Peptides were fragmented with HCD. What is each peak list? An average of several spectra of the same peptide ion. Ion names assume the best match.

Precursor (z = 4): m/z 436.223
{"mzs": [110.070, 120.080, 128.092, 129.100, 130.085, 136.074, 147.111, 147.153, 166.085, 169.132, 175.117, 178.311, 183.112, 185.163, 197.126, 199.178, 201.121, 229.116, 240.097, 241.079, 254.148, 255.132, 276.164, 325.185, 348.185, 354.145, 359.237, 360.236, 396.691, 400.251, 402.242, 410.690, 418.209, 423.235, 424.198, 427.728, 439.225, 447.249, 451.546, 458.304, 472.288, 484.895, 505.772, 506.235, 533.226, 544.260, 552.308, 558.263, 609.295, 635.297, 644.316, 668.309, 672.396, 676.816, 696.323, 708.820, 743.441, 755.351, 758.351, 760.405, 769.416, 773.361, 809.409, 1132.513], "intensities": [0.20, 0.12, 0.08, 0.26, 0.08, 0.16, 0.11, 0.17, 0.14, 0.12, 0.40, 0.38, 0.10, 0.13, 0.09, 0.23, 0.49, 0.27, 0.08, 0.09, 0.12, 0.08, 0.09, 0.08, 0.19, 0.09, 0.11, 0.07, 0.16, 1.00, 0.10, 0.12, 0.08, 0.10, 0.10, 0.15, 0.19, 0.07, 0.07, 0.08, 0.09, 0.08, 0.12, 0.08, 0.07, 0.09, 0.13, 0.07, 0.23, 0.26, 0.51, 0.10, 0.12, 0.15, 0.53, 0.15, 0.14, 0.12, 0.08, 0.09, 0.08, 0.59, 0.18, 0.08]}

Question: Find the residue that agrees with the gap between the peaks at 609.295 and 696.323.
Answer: The distance between the peaks is 87.028, which fits the residue mass of serine (S), 87.032.

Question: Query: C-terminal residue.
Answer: The residue is arginine (R).

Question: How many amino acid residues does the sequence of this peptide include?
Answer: Number of residues: 15.

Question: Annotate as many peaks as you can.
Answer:
175.12 y1
276.16 y2
423.24 y3
609.30 y5
696.32 y6
809.41 y7
1132.51 y10
635.30 y11^2+
708.82 y12^2+
758.35 y13^2+
396.69 y7-17^2+
558.26 y10-17^2+
676.82 y12-64^2+
199.18 a2
110.07 imm(H)
120.08 imm(F)

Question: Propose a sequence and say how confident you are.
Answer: IIVM[Oxidation]HEGHLSGEFTR, confident, 99%

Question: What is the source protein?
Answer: Ribose import ATP-binding protein RbsA (rbsA, P04983), residues 465 to 479.

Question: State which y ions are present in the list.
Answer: y1, y2, y3, y5, y6, y7, y10, y11, y12 and y13.